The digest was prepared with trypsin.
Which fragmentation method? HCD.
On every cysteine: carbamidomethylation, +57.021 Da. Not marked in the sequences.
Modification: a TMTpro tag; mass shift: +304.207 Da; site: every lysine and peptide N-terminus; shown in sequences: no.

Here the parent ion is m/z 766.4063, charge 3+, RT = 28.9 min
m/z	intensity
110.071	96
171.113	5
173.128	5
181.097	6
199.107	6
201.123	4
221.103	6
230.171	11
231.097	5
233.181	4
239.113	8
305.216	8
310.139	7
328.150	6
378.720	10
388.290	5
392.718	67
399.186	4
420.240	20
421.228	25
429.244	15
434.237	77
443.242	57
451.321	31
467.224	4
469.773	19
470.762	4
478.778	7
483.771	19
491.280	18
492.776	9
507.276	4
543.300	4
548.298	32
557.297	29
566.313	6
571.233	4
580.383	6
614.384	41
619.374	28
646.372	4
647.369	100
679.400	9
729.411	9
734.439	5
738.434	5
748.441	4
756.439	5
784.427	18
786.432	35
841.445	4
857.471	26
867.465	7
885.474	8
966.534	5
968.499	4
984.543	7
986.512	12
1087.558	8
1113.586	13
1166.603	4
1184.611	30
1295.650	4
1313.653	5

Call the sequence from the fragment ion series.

From precursor m/z 766.4063 and charge 3+, the neutral mass comes to 2296.197 Da.

In the y series, reading runs from the C-terminus and begins at water plus a proton (19.018):
y1 451.321: +432.303 = K(+304.21)
y2 614.384: +163.063 = Y
y3 729.411: +115.027 = D
y4 786.432: +57.021 = G
y5 857.471: +71.039 = A
y6 986.512: +129.041 = E
y7 1087.558: +101.046 = T
y8 1184.611: +97.053 = P
y9 1313.653: +129.042 = E
Final y -> MH+: 983.55 = a gap (residues unknown)

b-ion series, N-terminus onward, starting at 1.007 (a proton):
b? 491.280: +490.273 = a gap consistent with W, or A + D, or E + G, after taking off the terminal +304.21
b? 548.298: +57.018 = G
b? 647.369: +99.071 = V
b? 784.427: +137.058 = H
b? 885.474: +101.047 = T
b? 984.543: +99.069 = V
b? 1113.586: +129.043 = E

Putting the steps together: (490.273 Da)GVHTVEPTEAGDYK. This is not a full sequence.

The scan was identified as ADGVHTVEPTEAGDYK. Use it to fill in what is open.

490.273 Da is [TMTpro]-AD, whose residues add up to 490.271.
Calculated mass 2296.183 Da; observed 2296.197 Da.

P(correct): 90%
What each peak is: immonium H at 110.071 | internal-PT-CO at 171.113 | internal-TV-CO at 173.128 | internal-PT-H2O at 181.097 | internal-PT at 199.107 | internal-TV at 201.123 | internal-HT-H2O at 221.103 | internal-TE at 231.097 | internal-HT at 239.113 | whole tag at 305.216 | internal-EPT-H2O at 310.139 | internal-EPT at 328.150 | b5^2 at 392.718 | internal-PTEA at 399.186 | b6-H2O^2 at 434.237 | b6^2 at 443.242 | y1 at 451.321 | internal-HTVE at 467.224 | b7-H2O^2 at 483.771 | b2 at 491.280 | b7^2 at 492.776 | b3 at 548.298 | b8^2 at 557.297 | internal-PTEAGD at 571.233 | y2 at 614.384 | a4 at 619.374 | b4 at 647.369 | y3 at 729.411 | b5 at 784.427 | y4 at 786.432 | y5 at 857.471 | b6-H2O at 867.465 | b6 at 885.474 | b7-H2O at 966.534 | y6-H2O at 968.499 | b7 at 984.543 | y6 at 986.512 | y7 at 1087.558 | b8 at 1113.586 | y8-H2O at 1166.603 | y8 at 1184.611 | y9-H2O at 1295.650 | y9 at 1313.653